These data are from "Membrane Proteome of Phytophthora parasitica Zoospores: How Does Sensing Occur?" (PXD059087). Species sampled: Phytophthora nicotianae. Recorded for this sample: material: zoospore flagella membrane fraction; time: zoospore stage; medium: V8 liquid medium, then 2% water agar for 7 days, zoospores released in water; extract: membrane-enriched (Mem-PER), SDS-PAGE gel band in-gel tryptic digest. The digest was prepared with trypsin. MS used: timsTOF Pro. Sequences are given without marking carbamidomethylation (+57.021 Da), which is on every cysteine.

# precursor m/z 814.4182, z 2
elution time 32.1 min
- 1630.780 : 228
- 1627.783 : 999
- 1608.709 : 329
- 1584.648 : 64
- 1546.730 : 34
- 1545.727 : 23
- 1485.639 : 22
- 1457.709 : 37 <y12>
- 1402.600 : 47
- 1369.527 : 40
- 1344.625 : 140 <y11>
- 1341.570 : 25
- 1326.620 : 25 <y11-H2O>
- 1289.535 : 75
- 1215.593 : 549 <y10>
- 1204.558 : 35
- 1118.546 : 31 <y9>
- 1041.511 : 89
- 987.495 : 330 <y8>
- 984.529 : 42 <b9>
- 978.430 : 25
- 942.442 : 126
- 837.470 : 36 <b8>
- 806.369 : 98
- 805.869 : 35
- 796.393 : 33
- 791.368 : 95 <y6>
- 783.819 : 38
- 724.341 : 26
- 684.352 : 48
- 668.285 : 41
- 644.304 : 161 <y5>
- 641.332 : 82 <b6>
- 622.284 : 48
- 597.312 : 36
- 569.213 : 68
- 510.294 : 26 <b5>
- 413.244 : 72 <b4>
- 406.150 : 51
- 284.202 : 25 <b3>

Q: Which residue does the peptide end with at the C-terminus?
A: E = glutamate.

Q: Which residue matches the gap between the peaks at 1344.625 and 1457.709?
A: The residue matching the gap of 113.084 is leucine or isoleucine (L/I), residue mass 113.084.

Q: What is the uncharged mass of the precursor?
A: Result 1626.822 Da; calc: (m/z − 1.00728) × 2.

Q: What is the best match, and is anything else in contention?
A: {"AVLEPMPVFPENRE": "confident"}

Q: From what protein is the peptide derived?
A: AP-2 complex subunit alpha (AM588_10003285, W2JM12), residues 627 to 640; the same sequence is also encoded elsewhere (other genes: 1).